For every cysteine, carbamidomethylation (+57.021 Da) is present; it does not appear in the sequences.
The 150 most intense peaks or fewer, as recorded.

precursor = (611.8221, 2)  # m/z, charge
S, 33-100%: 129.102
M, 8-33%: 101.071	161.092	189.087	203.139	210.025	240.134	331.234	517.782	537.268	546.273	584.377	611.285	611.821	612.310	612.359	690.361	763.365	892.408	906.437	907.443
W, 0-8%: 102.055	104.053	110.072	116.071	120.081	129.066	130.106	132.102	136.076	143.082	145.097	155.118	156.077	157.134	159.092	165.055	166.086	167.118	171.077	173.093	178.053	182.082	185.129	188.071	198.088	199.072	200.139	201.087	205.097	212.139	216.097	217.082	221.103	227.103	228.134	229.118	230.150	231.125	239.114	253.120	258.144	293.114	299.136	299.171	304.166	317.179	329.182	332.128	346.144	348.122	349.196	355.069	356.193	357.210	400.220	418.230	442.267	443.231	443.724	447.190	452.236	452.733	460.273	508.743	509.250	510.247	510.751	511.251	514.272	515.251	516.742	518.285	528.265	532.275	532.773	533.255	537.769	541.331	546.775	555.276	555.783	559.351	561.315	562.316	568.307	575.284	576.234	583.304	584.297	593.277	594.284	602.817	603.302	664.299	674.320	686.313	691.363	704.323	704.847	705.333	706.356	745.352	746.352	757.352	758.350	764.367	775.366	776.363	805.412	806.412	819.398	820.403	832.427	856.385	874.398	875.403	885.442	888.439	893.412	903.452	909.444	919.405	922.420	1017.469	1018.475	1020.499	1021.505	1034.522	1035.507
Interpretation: STKTDMVEKAL
Certainty: almost certain
Mods: none; Molecular formula: C51H91N13O19S; Monoisotopic mass: 1221.6275 Da; Precursor mass error: +1.8 ppm; Matched intensity: 33%; Cleavages seen: 10 of 10; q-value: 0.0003; Source protein: Unconventional myosin-Id (MYO1D, O94832); Species: Homo sapiens
Assignments:
611.82	precursor++
546.27	b10++
331.23	y3
537.27	b10-H2O++
892.41	b8
189.09	b2
517.78	y9++
203.14	y2
763.37	b7
161.09	a2
546.78	b10++ iso1
132.10	y1
537.77	b10-H2O++ iso1
460.27	y4
602.82	precursor-H2O++
102.06	imm(E)
533.26	b5
171.08	b2-H2O
664.30	b6
874.40	b8-H2O
805.41	y7
329.18	internal-EKA
893.41	b8 iso1
518.29	y9++ iso1
418.23	b4
1020.50	b9
568.31	y10++
888.44	y8-H2O
317.18	b3
447.19	internal-TDMV
745.35	b7-H2O
299.17	b3-H2O
764.37	b7 iso1
348.12	internal-TDM
603.30	precursor-NH3++
346.14	internal-DMV
104.05	imm(M)
1021.51	b9 iso1
515.25	b5-H2O
400.22	b4-H2O
875.40	b8-H2O iso1
559.35	y5
442.27	y4-H2O
185.13	y2-H2O
541.33	y5-H2O
806.41	y7 iso1
746.35	b7-H2O iso1
357.21	internal-VEK

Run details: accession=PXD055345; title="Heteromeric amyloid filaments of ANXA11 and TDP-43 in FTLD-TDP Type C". organism=Homo sapiens. Experimental condition: material: prefrontal cortex, sarkosyl-insoluble filament extract; clinical group: FTLD-TDP type C; extract: sarkosyl-insoluble, chymotrypsin digest; fraction: 1. Digestion was done with chymotrypsin. Measured on Q Exactive Plus (HCD).